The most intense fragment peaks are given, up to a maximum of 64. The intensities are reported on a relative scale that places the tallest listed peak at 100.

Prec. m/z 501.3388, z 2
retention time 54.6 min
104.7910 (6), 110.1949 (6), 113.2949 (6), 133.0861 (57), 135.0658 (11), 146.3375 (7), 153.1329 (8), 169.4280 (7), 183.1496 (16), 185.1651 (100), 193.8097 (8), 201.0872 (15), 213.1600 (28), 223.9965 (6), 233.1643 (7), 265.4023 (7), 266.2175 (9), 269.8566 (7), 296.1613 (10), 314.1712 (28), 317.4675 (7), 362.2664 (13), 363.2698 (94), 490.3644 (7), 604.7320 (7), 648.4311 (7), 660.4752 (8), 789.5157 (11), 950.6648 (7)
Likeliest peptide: VLEALLPLK[Label:13C(6)] (very strong, 99%)
Modifications: a heavy SILAC label on K9 | Elemental formula: C42[13C]6H86N10O12 | Mass error: +0.2 ppm | Explained intensity: 61% | From protein: Fatty acid synthase (Fasn, P19096) | Location: 2376-2384 | Protein's organism: Mus musculus | Precursor neutral mass: 1000.663 Da
Interpreted peaks:
a2: 185.1651
y3: 363.2698
b2: 213.1600
internal-LEA: 314.1712
internal-EA: 201.0872
y7: 789.5157
internal-LEA-H2O: 296.1613
y2: 266.2175
y1: 153.1329
y6: 660.4752

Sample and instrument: The sample was prepared from Mus musculus. The protease used was trypsin. The technique used to fragment the peptides was HCD.